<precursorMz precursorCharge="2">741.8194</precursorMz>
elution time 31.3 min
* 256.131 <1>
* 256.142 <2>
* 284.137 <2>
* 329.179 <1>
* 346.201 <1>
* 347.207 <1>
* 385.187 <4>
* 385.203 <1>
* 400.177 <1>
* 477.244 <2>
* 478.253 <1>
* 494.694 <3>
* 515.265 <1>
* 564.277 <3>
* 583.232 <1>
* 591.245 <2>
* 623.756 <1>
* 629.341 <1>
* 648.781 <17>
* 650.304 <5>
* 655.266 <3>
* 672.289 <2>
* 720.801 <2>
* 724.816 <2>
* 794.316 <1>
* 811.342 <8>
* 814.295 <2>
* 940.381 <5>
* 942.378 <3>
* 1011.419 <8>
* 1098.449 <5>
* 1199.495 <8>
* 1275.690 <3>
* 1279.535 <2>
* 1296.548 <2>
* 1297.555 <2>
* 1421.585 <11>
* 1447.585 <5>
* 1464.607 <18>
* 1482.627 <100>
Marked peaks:
y3 +QAK: 346.201
y4 +M: 477.244
y5 +S: 564.277
y7 +C[+57.0215]S: 811.342
y8 +E: 940.381
y9 +A: 1011.419
y10 +S: 1098.449
y11 +T: 1199.495
y12 +P: 1296.548
y12^2: 648.781
b2 +WP: 284.137
b3 +T: 385.187
b6 +SAE: 672.289
y3-NH3: 329.179
y7-NH3: 794.316
y11-H2O^2: 591.245
y12-NH3: 1279.535
a2: 256.142
p: 1482.627
y12 iso1: 1297.555
Assignment: WPTSAEC[+57.0215]SSMQAK
P(correct): 0.99
Also possible: -
Source protein: Complement component c3b, tandem duplicate 2 (LOC116065646, A0A8C9XMR8) | Residues: 1751-1763 | Neutral mass: 1481.624 Da | Order taken from the database: C7-S8, Q11-K13

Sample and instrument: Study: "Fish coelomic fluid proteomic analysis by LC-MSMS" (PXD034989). Enzyme used for proteolysis: trypsin. Data acquired on timsTOF Pro.